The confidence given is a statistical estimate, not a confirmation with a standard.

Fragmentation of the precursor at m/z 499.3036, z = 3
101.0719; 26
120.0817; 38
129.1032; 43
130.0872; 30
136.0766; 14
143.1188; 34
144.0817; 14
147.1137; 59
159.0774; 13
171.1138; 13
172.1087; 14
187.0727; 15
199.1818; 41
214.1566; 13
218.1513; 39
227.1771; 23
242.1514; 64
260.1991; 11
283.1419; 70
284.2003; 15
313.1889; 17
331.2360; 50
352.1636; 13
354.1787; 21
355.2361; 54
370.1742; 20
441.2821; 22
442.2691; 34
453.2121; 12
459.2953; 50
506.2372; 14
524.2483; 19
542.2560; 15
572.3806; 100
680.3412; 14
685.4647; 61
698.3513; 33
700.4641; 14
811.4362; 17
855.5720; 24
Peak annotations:
y1 +K: 147.1137
y2 +A: 218.1513
y3 +L: 331.2360
y4 +Q: 459.2953
y5 +I: 572.3806
y6 +L: 685.4647
y8 +GL: 855.5720
b4: 354.1787
b6 +ST: 542.2560
b8 +VG: 698.3513
b9 +L: 811.4362
y1-H2O: 129.1032
y1-NH3: 130.0872
y4-H2O: 441.2821
y4-NH3: 442.2691
b6-H2O: 524.2483
b8-H2O: 680.3412
GL-CO internal: 143.1188
GL internal: 171.1138
LL-CO internal: 199.1818
IQ-CO internal: 214.1566
LL internal: 227.1771
IQ internal: 242.1514
PGQ internal: 283.1419
GLL internal: 284.2003
QLA internal: 313.1889
LIQ internal: 355.2361
PGQS internal: 370.1742
imm. Q: 101.0719
Sequence: APGQSTVGLLIQLAK
Chance of being right: 99%
Close rivals: n/a
Modified residues: none; Calculated monoisotopic mass: 1494.8770 Da; Precursor error: +8.0 ppm; Intensity explained: 86%; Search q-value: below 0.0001; Species: Candida albicans; Measured neutral mass: 1494.889 Da; Order not shown by the fragments: A1-Q4, S5-T6

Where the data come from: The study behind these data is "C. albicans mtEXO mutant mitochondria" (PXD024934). Sampled organism(s): Candida albicans. Experimental condition: material: isolated mitochondria; extract: FASP trypsin digest. The proteins underwent trypsin digestion. The mass spectrometer used was LTQ Orbitrap Elite, with HCD as the fragmentation method.